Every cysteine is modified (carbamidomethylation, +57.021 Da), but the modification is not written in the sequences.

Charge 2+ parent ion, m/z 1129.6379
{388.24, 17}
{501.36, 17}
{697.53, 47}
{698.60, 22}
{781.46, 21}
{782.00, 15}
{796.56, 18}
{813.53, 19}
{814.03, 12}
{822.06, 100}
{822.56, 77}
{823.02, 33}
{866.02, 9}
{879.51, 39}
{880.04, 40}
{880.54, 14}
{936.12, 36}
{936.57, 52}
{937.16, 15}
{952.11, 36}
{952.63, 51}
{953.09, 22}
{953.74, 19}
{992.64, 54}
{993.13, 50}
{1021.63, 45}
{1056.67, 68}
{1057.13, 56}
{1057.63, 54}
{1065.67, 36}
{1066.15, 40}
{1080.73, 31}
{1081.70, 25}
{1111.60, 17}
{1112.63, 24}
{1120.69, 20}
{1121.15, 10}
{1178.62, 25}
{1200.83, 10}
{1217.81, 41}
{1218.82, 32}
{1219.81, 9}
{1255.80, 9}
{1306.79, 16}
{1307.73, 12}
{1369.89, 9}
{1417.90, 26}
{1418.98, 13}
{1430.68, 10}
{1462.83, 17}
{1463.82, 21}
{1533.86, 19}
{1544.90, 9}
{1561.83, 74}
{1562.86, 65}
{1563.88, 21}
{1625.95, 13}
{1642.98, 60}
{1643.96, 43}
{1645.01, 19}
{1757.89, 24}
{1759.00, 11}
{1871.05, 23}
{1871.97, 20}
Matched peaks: y15++ (822.06), b13 (1561.83), b19++ (1056.67), b13 iso1 (1562.86), y15 (1642.98), b17++ (992.64), y9 (952.63), y7 (697.53), y15 iso1 (1643.96), y11 (1217.81), b15++ (879.51), b16++ (936.12), y17++ (952.11), y11 iso1 (1218.82), y10 (1080.73), y13 (1417.90), b10 (1178.62), y10 iso1 (1081.70), b15 (1757.89), b16 (1871.05), y7 iso1 (698.60), b13++ (781.46), p-H2O++ (1120.69), b16 iso1 (1871.97), a13 (1533.86), y8 (796.56), b12 (1462.83), y4 (388.24), y5 (501.36), b11 (1306.79), y15-NH3 (1625.95), y13 iso1 (1418.98), b11 iso1 (1307.73), b15 iso1 (1759.00), y11-NH3 (1200.83), b13-NH3 (1544.90)
Peptide: ILEMEPQSLHQRVPVILGAK
Confidence: firm, 99%
Elemental formula: C101H172N28O28S
Error: -0.2 ppm
Explained intensity: 60%
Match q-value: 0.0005
Protein's organism: Acidithiobacillus caldus
Measured neutral mass: 2257.261 Da

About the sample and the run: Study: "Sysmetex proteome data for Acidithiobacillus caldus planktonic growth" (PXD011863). Sample source (organism): Acidithiobacillus caldus. The sample: material: planktonic cells. The peptides result from digestion with trypsin. Data were collected on LTQ Orbitrap Elite. The fragment scans are low resolution (about ±0.5 m/z).